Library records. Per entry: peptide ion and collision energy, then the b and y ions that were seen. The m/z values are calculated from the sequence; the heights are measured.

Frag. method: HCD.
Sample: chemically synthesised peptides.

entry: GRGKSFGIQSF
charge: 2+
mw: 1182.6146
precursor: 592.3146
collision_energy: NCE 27
ions:
  - [803.452, 100, "b8"]
  - [466.259, 82, "b9^2"]
  - [509.775, 70, "b10^2"]
  - [931.511, 48, "b9"]
  - [253.118, 45, "y2"]
  - [166.086, 34, "y1"]
  - [381.177, 31, "y3"]
  - [633.347, 24, "b6"]
  - [690.368, 22, "b7"]
  - [402.230, 16, "b8^2"]
  - [399.246, 13, "b4"]
  - [486.278, 9, "b5"]
  - [970.499, 6, "y9"]
  - [214.130, 5, "b2"]
  - [317.177, 3, "b6^2"]
  - [345.688, 3, "b7^2"]
  - [698.351, 3, "y6"]
  - [785.383, 3, "y7"]

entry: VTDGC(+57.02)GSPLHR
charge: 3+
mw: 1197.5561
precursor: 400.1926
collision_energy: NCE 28
ions:
  - [522.315, 100, "y4"]
  - [666.368, 74, "y6"]
  - [550.251, 42, "y10^2"]
  - [499.727, 38, "y9^2"]
  - [442.214, 37, "y8^2"]
  - [175.119, 23, "y1"]
  - [312.178, 21, "y2"]
  - [609.347, 21, "y5"]
  - [201.123, 19, "b2"]
  - [413.703, 19, "y7^2"]
  - [883.420, 18, "y8"]
  - [261.661, 16, "y4^2"]
  - [425.262, 10, "y3"]
  - [826.399, 9, "y7"]
  - [305.177, 3, "y5^2"]
  - [333.688, 3, "y6^2"]
  - [998.447, 3, "y9"]
  - [590.224, 1, "b6"]

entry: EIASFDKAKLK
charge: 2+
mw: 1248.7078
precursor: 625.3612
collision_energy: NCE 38
ions:
  - [243.134, 100, "b2"]
  - [147.113, 97, "y1"]
  - [1007.588, 83, "y9"]
  - [260.197, 64, "y2"]
  - [459.329, 60, "y4"]
  - [587.424, 56, "y5"]
  - [936.551, 51, "y8"]
  - [702.451, 49, "y6"]
  - [388.292, 44, "y3"]
  - [468.779, 37, "y8^2"]
  - [849.519, 36, "y7"]
  - [504.298, 35, "y9^2"]
  - [425.263, 20, "y7^2"]
  - [314.171, 16, "b3"]
  - [560.840, 7, "y10^2"]
  - [351.729, 5, "y6^2"]
  - [401.203, 5, "b4"]
  - [1103.609, 3, "b10"]
  - [663.298, 2, "b6"]
  - [1120.672, 2, "y10"]

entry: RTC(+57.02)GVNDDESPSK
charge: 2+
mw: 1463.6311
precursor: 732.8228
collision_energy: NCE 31
ions:
  - [331.198, 100, "y3"]
  - [1134.448, 100, "b10"]
  - [918.373, 75, "b8"]
  - [1047.416, 58, "b9"]
  - [418.230, 50, "y4"]
  - [547.272, 33, "y5"]
  - [803.346, 33, "b7"]
  - [147.113, 17, "y1"]
  - [234.145, 17, "y2"]
  - [662.299, 17, "y6"]
  - [1318.533, 17, "b12"]
  - [574.277, 8, "b5"]

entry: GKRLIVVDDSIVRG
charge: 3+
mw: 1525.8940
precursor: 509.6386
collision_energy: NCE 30
ions:
  - [761.379, 100, "y7"]
  - [667.461, 60, "b6"]
  - [646.352, 52, "y6"]
  - [531.325, 48, "y5"]
  - [860.447, 39, "y8"]
  - [334.234, 38, "b6^2"]
  - [568.393, 30, "b5"]
  - [331.209, 28, "y3"]
  - [383.769, 27, "b7^2"]
  - [444.293, 24, "y4"]
  - [441.282, 18, "b8^2"]
  - [498.795, 15, "b9^2"]
  - [766.530, 10, "b7"]
  - [284.700, 7, "b5^2"]
  - [542.311, 6, "b10^2"]
  - [455.309, 5, "b4"]
  - [881.557, 5, "b8"]
  - [232.140, 4, "y2"]
  - [959.516, 4, "y9"]
  - [342.225, 3, "b3"]
  - [430.727, 3, "y8^2"]
  - [222.650, 2, "y4^2"]
  - [1083.616, 2, "b10"]

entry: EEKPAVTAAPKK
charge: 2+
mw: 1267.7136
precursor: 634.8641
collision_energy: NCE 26
ions:
  - [882.541, 100, "y9"]
  - [505.821, 29, "y10^2"]
  - [372.261, 16, "y3"]
  - [570.343, 16, "y11^2"]
  - [615.382, 12, "y6"]
  - [897.468, 8, "b9"]
  - [147.113, 7, "y1"]
  - [387.187, 6, "b3"]
  - [561.811, 6, "b11^2"]
  - [259.092, 5, "b2"]
  - [441.774, 5, "y9^2"]
  - [654.346, 5, "b6"]
  - [443.298, 4, "y4"]
  - [714.451, 4, "y7"]
  - [785.488, 4, "y8"]
  - [1010.636, 4, "y10"]
  - [1122.615, 4, "b11"]
  - [514.335, 3, "y5"]
  - [484.240, 2, "b4"]

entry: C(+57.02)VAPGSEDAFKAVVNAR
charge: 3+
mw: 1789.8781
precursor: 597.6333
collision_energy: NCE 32
ions:
  - [730.878, 100, "y14^2"]
  - [766.397, 61, "y15^2"]
  - [260.106, 41, "b2"]
  - [629.373, 20, "y6"]
  - [331.143, 19, "b3"]
  - [682.352, 15, "y13^2"]
  - [558.336, 8, "y5"]
  - [904.536, 8, "y8"]
  - [459.267, 7, "y4"]
  - [653.841, 6, "y12^2"]
  - [975.573, 6, "y9"]
  - [1090.600, 5, "y10"]
  - [360.199, 3, "y3"]
  - [175.119, 2, "y1"]
  - [545.804, 2, "y10^2"]
  - [1219.643, 2, "y11"]
  - [1363.696, 2, "y13"]
  - [379.238, 1, "y7^2"]
  - [610.325, 1, "y11^2"]

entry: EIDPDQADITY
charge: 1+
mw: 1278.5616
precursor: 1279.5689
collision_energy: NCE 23
ions:
  - [997.447, 100, "b9"]
  - [1098.495, 44, "b10"]
  - [922.415, 40, "y8"]
  - [884.363, 39, "b8"]
  - [769.336, 35, "b7"]
  - [1037.442, 17, "y9"]
  - [698.299, 15, "b6"]
  - [710.336, 6, "y6"]
  - [570.241, 1, "b5"]

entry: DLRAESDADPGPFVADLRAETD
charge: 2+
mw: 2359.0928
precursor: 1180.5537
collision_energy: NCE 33
ions:
  - [973.422, 100, "b9"]
  - [1387.685, 71, "y13"]
  - [704.357, 36, "y6"]
  - [787.358, 20, "b7"]
  - [1123.040, 18, "y21^2"]
  - [858.395, 16, "b8"]
  - [1656.750, 7, "b16"]
  - [672.331, 4, "b6"]
  - [385.219, 3, "b3"]
  - [585.299, 3, "b5"]
  - [1063.511, 3, "b20^2"]
  - [1114.035, 3, "b21^2"]
  - [1573.749, 3, "y15"]
  - [890.421, 2, "y8"]
  - [963.471, 2, "b18^2"]
  - [1127.496, 2, "b11"]
  - [229.118, 1, "b2"]
  - [819.384, 1, "y7"]
  - [1233.611, 1, "y11"]
  - [1290.632, 1, "y12"]
  - [1541.723, 1, "b15"]

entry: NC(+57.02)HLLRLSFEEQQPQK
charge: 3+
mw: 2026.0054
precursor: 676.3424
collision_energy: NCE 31
ions:
  - [372.224, 100, "y3"]
  - [876.973, 97, "y14^2"]
  - [808.444, 70, "y13^2"]
  - [751.902, 46, "y12^2"]
  - [764.372, 35, "b12^2"]
  - [275.081, 26, "b2"]
  - [147.113, 22, "y1"]
  - [700.343, 22, "b11^2"]
  - [412.140, 21, "b3"]
  - [635.822, 21, "b10^2"]
  - [397.708, 17, "b6^2"]
  - [497.766, 17, "b8^2"]
  - [695.360, 16, "y11^2"]
  - [757.384, 16, "y6"]
  - [828.402, 16, "b13^2"]
  - [886.427, 15, "y7"]
  - [525.224, 14, "b4"]
  - [628.341, 10, "y5"]
  - [1033.495, 10, "y8"]
  - [500.283, 8, "y4"]
  - [275.171, 7, "y2"]
  - [454.250, 7, "b7^2"]
  - [994.525, 6, "b8"]
  - [1120.527, 6, "y9"]
  - [1141.594, 6, "b9"]
  - [571.300, 5, "b9^2"]
  - [907.493, 5, "b7"]
  - [1270.636, 5, "b10"]
  - [940.957, 3, "b15^2"]
  - [956.989, 3, "y15^2"]
  - [1233.611, 3, "y10"]
  - [1399.679, 3, "b11"]

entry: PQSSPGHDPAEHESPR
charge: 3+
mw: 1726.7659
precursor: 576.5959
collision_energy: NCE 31
ions:
  - [461.723, 100, "y8^2"]
  - [751.835, 72, "y14^2"]
  - [922.438, 63, "y8"]
  - [226.119, 49, "b2"]
  - [664.803, 45, "y12^2"]
  - [806.343, 31, "b8"]
  - [403.675, 30, "b8^2"]
  - [625.305, 21, "y5"]
  - [359.204, 20, "y3"]
  - [708.319, 19, "y13^2"]
  - [313.151, 18, "b3"]
  - [488.246, 13, "y4"]
  - [815.864, 13, "y15^2"]
  - [519.236, 12, "y9^2"]
  - [754.348, 11, "y6"]
  - [1037.465, 10, "y9"]
  - [587.765, 6, "y10^2"]
  - [346.162, 4, "b7^2"]
  - [400.183, 4, "b4"]
  - [487.720, 4, "b10^2"]
  - [616.276, 4, "y11^2"]
  - [175.119, 3, "y1"]

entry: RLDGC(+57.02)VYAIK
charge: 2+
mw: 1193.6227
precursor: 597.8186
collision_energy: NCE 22
ions:
  - [935.440, 100, "b8"]
  - [1048.524, 82, "b9"]
  - [147.113, 62, "y1"]
  - [468.224, 61, "b8^2"]
  - [385.219, 44, "b3"]
  - [260.197, 42, "y2"]
  - [432.705, 41, "b7^2"]
  - [810.418, 35, "y7"]
  - [864.403, 28, "b7"]
  - [701.340, 23, "b6"]
  - [524.766, 17, "b9^2"]
  - [331.234, 14, "y3"]
  - [494.297, 8, "y4"]
  - [351.174, 6, "b6^2"]
  - [925.445, 6, "y8"]